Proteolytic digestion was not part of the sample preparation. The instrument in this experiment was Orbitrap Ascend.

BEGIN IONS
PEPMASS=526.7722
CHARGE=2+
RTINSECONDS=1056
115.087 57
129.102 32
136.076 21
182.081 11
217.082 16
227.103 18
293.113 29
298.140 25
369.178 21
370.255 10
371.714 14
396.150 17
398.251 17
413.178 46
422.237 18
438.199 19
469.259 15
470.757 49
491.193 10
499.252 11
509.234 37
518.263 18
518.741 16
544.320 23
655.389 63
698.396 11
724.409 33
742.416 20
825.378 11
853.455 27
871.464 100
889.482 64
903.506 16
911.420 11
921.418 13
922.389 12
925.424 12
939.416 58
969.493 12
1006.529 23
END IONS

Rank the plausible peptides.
{"RQIEKSEY": 0.98}

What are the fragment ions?
182.081 y1, 398.251 b3, 655.389 b5, 742.416 b6, 371.714 b6(2+), 871.464 b7, 293.113 y2-H2O, 724.409 b6-H2O, 853.455 b7-H2O, 370.255 a3, 518.263 parent-NH3(2+), 136.076 imm. Y

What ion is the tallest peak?
The peak at m/z 871.464 is the ion b7, which here means the first 7 residues (RQIEKSE), charge 1+.

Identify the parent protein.
ATP-dependent RNA helicase DDX24 (DDX24, Q9GZR7), residues 733 to 740.

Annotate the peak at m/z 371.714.
The peak at m/z 371.714 is b6(2+): the first 6 residues (RQIEKS), charge 2+.